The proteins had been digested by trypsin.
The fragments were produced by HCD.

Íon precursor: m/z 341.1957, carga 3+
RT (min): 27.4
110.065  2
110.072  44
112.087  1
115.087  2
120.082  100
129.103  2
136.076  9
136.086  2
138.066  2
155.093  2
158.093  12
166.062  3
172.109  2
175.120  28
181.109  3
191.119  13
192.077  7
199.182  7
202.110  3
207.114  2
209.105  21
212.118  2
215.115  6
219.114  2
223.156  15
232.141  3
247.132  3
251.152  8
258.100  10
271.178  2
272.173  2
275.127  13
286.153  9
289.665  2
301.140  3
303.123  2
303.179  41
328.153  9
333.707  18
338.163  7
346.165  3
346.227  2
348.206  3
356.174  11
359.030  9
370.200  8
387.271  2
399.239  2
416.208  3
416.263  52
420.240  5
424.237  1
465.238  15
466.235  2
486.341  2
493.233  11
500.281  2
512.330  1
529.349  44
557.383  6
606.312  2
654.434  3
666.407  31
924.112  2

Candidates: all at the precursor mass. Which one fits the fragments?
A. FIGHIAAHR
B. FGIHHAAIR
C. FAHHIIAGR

C (FAHHIIAGR).

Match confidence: 99%
Peak annotations: 110.072 -> Imm-H, 112.087 -> Imm-R-NH3, 120.082 -> Imm-F, 158.093 -> y1-NH3, 175.120 -> y1, 181.109 -> AH-CO internal, 191.119 -> a2, 209.105 -> AH internal, 215.115 -> y2-NH3, 219.114 -> b2, 223.156 -> HI-CO internal, 232.141 -> y2, 247.132 -> HH-CO internal, 251.152 -> HI internal, 275.127 -> HH internal, 286.153 -> y3-NH3, 303.179 -> y3, 333.707 -> y6²⁺, 338.163 -> b3-H2O, 346.165 -> AHH internal, 356.174 -> b3, 399.239 -> y4-NH3, 416.263 -> y4, 424.237 -> b8²⁺, 465.238 -> a4, 493.233 -> b4, 529.349 -> y5, 606.312 -> b5, 666.407 -> y6